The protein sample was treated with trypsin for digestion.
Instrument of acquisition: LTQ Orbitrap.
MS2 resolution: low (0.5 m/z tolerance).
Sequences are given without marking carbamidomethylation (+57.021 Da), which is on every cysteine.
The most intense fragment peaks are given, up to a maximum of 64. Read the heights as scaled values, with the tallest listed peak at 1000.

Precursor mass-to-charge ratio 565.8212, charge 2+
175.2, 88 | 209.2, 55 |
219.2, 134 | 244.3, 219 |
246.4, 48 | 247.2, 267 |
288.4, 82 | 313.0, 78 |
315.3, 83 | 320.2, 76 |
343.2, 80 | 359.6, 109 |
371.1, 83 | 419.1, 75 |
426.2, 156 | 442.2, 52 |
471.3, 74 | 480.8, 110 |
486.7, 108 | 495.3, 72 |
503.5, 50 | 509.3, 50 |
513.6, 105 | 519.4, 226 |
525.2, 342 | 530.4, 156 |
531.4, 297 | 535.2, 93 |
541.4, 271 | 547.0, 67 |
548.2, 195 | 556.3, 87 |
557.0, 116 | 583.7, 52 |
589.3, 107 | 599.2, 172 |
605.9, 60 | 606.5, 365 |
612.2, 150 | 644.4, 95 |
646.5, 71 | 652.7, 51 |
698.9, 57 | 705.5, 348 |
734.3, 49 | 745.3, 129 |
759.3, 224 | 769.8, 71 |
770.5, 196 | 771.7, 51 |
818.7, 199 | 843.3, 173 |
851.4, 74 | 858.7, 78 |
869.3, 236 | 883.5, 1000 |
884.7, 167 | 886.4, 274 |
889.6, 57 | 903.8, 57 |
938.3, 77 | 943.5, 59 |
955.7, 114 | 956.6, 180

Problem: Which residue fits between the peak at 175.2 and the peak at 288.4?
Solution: The separation is 113.2, consistent with leucine or isoleucine (L/I) at residue mass 113.1.

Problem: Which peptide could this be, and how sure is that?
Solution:
  AVAALVSCALR: confident, 99%

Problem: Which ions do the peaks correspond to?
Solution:
  606.5 y5
  705.5 y6
  525.2 b6
  519.4 y4
  818.7 y7
  956.6 b10
  843.3 b9
  426.2 b5
  530.4 y10 2+
  557.0 parent-H2O 2+
  480.8 y9 2+
  589.3 y5-NH3
  175.2 y1
  288.4 y2
  943.5 y9-NH3
  889.6 y8

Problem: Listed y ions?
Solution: y1, y2, y4, y5, y6, y7, y8, y9 and y10.

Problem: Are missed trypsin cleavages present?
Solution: There are none.

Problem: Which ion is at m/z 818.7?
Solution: The m/z 818.7 peak is y7, meaning the last 7 residues (LVSCALR), charge 1+.

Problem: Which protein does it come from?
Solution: Os01g0169500 protein (Os01g0169500, Q0JQD0), residues 121 to 131; number of other genes with the same peptide: 1.